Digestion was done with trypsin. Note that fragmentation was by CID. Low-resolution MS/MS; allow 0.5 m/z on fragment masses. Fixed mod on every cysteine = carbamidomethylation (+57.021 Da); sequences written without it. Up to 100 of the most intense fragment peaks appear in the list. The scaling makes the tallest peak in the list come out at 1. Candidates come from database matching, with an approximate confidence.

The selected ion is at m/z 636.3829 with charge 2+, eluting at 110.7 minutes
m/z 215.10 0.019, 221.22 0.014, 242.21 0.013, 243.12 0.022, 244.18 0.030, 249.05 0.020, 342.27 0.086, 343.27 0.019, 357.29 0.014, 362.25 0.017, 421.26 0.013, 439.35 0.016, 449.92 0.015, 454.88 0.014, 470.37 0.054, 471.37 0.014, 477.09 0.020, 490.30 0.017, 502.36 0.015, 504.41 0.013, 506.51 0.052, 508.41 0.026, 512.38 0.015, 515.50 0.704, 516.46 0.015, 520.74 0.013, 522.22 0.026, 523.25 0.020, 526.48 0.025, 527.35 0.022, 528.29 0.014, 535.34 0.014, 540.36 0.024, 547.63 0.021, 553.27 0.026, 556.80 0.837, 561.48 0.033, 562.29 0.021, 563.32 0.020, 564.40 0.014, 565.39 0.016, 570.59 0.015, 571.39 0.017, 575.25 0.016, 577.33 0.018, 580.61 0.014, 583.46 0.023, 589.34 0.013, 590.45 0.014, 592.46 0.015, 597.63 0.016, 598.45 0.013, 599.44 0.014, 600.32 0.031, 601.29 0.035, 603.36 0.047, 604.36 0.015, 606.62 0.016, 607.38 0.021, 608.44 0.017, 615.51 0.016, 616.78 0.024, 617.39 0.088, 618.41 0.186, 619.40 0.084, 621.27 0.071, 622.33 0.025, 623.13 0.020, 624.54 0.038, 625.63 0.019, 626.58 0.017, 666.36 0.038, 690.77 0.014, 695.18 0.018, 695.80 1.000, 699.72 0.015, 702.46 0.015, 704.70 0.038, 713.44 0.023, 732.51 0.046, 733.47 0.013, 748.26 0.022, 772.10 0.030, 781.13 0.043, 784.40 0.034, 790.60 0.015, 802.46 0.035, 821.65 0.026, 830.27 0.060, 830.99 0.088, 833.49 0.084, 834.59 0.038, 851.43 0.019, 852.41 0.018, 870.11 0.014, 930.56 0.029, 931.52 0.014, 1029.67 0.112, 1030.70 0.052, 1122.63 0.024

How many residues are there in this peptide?
A total of 11 residues.

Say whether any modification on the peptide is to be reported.
No, none to report.

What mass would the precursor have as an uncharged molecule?
1270.751 Da, where the mass equals 2 times (m/z − 1.00728).

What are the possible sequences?
EIPVTVYKPII 99%

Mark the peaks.
342.27 -> y3 +PII; 470.37 -> y4 +K; 732.51 -> y6 +VY; 833.49 -> y7 +T; 1029.67 -> y9 +PV; 515.50 -> y9 2+; 243.12 -> b2 +EI; 540.36 -> b5 +PVT; 802.46 -> b7 +VY; 930.56 -> b8 +K; 522.22 -> b5-H2O; 784.40 -> b7-H2O; 1122.63 -> b10-H2O; 471.37 -> y4 M+1; 733.47 -> y6 M+1; 834.59 -> y7 M+1; 931.52 -> b8 M+1; 1030.70 -> y9 M+1

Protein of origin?
Isoform 2 of Periostin (POSTN, Q15063-2), residues 663 to 673.

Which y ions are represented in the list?
y3, y4, y6, y7 and y9.

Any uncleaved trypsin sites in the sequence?
Missed sites: 0.